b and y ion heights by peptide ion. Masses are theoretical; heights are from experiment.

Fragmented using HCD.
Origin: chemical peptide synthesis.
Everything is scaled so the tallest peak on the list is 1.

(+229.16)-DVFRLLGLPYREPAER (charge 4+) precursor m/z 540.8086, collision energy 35
175.119=0.61 (y1)
236.629=0.10 (y4++)
345.197=0.46 (b1)
374.221=0.33 (b4++)
444.266=0.32 (b2)
472.251=0.76 (y4)
509.259=0.33 (y8++)
515.816=0.38 (b7++)
520.647=0.29 (b11+++)
563.661=0.25 (b12+++)
572.358=1.00 (b8++)
591.334=0.09 (b3)
594.312=0.63 (y10++)
601.294=0.23 (y5)
606.012=0.75 (y15+++)
619.691=0.16 (b14+++)
650.854=0.45 (y11++)
662.705=0.72 (b15+++)
702.416=0.15 (b10++)
707.396=0.48 (y12++)

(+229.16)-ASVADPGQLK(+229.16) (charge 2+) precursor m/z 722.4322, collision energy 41
301.207=0.41 (b1)
376.276=0.50 (y1)
388.239=0.68 (b2)
487.308=0.34 (b3)
489.360=0.23 (y2)
558.345=0.23 (b4)
572.332=0.13 (y9++)
617.418=0.08 (y3)
673.372=1.00 (b5)
771.493=0.90 (y5)
827.446=0.03 (b7)
886.520=0.08 (y6)
955.505=0.05 (b8)
957.557=0.04 (y7)

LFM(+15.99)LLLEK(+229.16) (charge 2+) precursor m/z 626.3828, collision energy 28
261.160=0.07 (b2)
376.276=0.42 (y1)
408.195=0.45 (b3)
496.307=0.06 (y6++)
505.318=0.61 (y2)
521.279=0.26 (b4)
618.402=1.00 (y3)
634.363=0.16 (b5)
731.486=0.52 (y4)
747.447=0.05 (b6)
844.570=0.27 (y5)
991.606=0.07 (y6)

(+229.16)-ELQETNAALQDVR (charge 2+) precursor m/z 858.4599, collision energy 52
175.119=1.00 (y1)
274.187=0.99 (y2)
359.213=0.99 (b1)
389.214=0.02 (y3)
472.297=0.43 (b2)
600.355=0.37 (b3)
701.394=0.10 (y6)
729.398=0.21 (b4)
830.446=0.07 (b5)
944.489=0.07 (b6)
987.522=0.01 (y9)
1015.526=0.02 (b7)

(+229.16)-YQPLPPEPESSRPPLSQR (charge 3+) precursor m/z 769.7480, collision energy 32
175.119=0.26 (y1)
393.234=0.37 (b1)
514.286=0.26 (y9++)
521.292=0.79 (b2)
618.345=0.11 (b3)
627.333=1.00 (y11++)
697.399=0.37 (y6)
731.429=0.63 (b4)
740.381=0.05 (y13++)
788.908=0.58 (y14++)
805.922=0.16 (b12++)
845.450=0.05 (y15++)
893.976=0.74 (y16++)
958.005=0.11 (y17++)
1054.577=0.32 (b7)
1067.062=0.16 (b17++)

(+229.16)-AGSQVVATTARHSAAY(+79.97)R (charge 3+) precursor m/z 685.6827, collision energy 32
175.119=0.83 (y1)
301.207=0.21 (b1)
358.229=0.15 (b2)
392.661=0.11 (y6++)
470.711=0.11 (y7++)
506.230=0.17 (y8++)
556.753=0.11 (y9++)
560.223=0.16 (y4)
573.319=0.26 (b4)
607.277=0.21 (y10++)
636.367=1.00 (b11++)
642.796=0.14 (y11++)
647.255=0.28 (y5)
672.388=0.42 (b5)
704.897=0.38 (b12++)
748.413=0.19 (b13++)
771.456=0.15 (b6)
783.931=0.18 (b14++)
784.314=0.41 (y6)
819.450=0.24 (b15++)
849.410=0.13 (y15++)
877.920=0.29 (y16++)
940.965=0.75 (b16++)

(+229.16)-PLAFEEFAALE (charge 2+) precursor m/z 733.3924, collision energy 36
148.060=0.12 (y1)
261.145=0.24 (y2)
440.307=0.06 (b2)
511.344=0.24 (b3)
658.413=0.24 (b4)
787.455=0.28 (b5)
916.498=1.00 (b6)
1063.566=0.19 (b7)
1134.603=0.18 (b8)
1205.640=0.12 (b9)

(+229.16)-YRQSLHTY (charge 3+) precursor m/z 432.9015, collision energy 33
182.081=0.33 (y1)
275.171=0.04 (b2++)
283.129=0.29 (y2)
339.200=0.07 (b3++)
382.716=0.22 (b4++)
393.234=0.04 (b1)
439.258=0.72 (b5++)
507.788=1.00 (b6++)
558.312=0.07 (b7++)
877.509=0.20 (b5)

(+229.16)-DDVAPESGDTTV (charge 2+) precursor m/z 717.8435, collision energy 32
118.086=0.02 (y1)
219.134=0.17 (y2)
320.182=0.01 (y3)
345.197=0.03 (b1)
460.224=0.14 (b2)
559.292=0.24 (b3)
579.262=0.01 (y6)
630.330=1.00 (b4)
727.382=0.02 (b5)
805.357=0.05 (y8)
856.425=0.29 (b6)
943.457=0.10 (b7)
1000.478=0.07 (b8)
1115.505=0.22 (b9)
1216.553=0.06 (b10)

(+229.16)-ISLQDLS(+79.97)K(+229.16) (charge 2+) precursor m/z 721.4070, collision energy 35
343.254=0.97 (b1)
376.276=0.55 (y1)
430.286=0.54 (b2)
543.274=0.04 (y2)
543.370=0.33 (b3)
671.429=0.35 (b4)
786.456=1.00 (b5)
899.540=0.12 (b6)
1099.560=0.03 (y7)

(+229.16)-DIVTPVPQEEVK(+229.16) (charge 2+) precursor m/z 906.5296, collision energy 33
345.197=0.79 (b1)
376.276=0.58 (y1)
458.281=0.80 (b2)
475.344=0.31 (y2)
479.774=0.17 (y6++)
557.350=1.00 (b3)
577.835=0.02 (y8++)
604.387=0.19 (y3)
628.358=0.04 (y9++)
658.397=0.90 (b4)
733.429=0.10 (y4)
734.435=0.02 (y11++)
755.450=0.04 (b5)
854.518=0.47 (b6)
861.488=0.02 (y5)
958.541=0.83 (y6)
1057.609=0.04 (y7)
1079.630=0.02 (b8)
1154.662=0.54 (y8)
1208.672=0.03 (b9)
1255.710=0.21 (y9)
1337.715=0.04 (b10)
1354.778=0.08 (y10)
1436.783=0.03 (b11)
1467.862=0.03 (y11)